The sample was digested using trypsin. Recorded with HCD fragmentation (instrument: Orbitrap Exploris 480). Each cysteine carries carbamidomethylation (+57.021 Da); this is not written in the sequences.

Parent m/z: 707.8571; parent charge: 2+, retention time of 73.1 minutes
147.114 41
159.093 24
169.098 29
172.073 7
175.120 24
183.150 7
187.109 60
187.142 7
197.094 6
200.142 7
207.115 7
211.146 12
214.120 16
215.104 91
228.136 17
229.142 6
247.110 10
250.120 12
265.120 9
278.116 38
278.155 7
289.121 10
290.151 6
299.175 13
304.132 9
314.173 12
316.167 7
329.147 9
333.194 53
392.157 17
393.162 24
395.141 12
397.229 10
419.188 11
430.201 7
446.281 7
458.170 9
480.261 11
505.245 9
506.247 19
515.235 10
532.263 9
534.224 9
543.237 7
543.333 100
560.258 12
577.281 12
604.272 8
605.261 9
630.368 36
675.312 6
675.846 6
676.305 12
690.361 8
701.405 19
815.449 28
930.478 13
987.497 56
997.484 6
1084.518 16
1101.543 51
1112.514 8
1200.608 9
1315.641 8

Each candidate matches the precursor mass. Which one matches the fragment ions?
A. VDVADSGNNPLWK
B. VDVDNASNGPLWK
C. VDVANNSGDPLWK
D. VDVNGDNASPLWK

Candidate D: VDVNGDNASPLWK.

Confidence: very strong, 99%
Fragment assignments:
147.11: y1+
333.19: y2+
446.28: y3+
543.33: y4+
630.37: y5+
701.41: y6+
815.45: y7+
930.48: y8+
987.50: y9+
1101.54: y10+
1200.61: y11+
1315.64: y12+
215.10: b2+
314.17: b3+
316.17: y2-NH3+
1084.52: y10-NH3+
197.09: b2-H2O+
187.11: a2+
172.07: internal NG
183.15: internal PL-CO
211.15: internal PL
214.12: internal VN
329.15: internal DVN
397.23: internal PLW
159.09: imm(W)